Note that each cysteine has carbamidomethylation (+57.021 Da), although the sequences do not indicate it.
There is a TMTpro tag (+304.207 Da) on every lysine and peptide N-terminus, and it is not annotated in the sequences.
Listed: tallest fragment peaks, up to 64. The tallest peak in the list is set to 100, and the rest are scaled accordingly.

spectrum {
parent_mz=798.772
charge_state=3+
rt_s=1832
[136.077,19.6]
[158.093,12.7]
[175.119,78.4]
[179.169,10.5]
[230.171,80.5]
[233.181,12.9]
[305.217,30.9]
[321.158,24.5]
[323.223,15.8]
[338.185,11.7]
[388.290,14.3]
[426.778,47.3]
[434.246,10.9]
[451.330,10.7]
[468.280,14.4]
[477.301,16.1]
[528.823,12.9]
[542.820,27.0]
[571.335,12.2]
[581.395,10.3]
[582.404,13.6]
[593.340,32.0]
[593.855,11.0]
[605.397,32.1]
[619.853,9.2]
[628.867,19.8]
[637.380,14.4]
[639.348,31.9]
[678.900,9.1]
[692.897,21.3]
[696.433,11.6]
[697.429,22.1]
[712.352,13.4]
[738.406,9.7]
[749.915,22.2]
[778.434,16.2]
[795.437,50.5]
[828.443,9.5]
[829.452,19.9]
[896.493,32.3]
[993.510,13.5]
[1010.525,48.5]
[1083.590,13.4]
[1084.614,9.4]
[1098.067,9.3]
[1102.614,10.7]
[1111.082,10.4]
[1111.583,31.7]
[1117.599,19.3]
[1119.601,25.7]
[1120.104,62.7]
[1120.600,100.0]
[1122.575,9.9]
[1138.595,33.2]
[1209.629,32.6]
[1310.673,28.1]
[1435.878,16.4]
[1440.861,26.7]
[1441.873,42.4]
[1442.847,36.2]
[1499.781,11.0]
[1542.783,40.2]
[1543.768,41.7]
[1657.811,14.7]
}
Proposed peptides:
1. KDTMTAQNTGVSTLYR | 99%
Modified residues: only the fixed ones
Explained intensity: 47%
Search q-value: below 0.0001
Organism: Mus musculus
Order taken from the database: S12-L14
Labelled peaks: Imm-Y (136.077), y1-NH3 (158.093), y1 (175.119), tag ion (305.217), y2-NH3 (321.158), y2 (338.185), b2 2+ (426.778), y3-NH3 (434.246), b3 2+ (477.301), b4 2+ (542.820), b5 2+ (593.340), b6-H2O 2+ (619.853), b6 2+ (628.867), y5 (639.348), b7 2+ (692.897), y13-H2O 2+ (712.352), y6 (738.406), b8 2+ (749.915), y7 (795.437), y8 (896.493), y9-NH3 (993.510), y9 (1010.525), b4 (1084.614), y10 (1138.595), y11 (1209.629), y12 (1310.673), y14 (1542.783), y15 (1657.811)

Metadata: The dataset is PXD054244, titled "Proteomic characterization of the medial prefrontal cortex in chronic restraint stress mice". The sample was prepared from Mus musculus. The sample: material: medial prefrontal cortex. Proteins were proteolysed with trypsin. Instrument used: Orbitrap Fusion Lumos.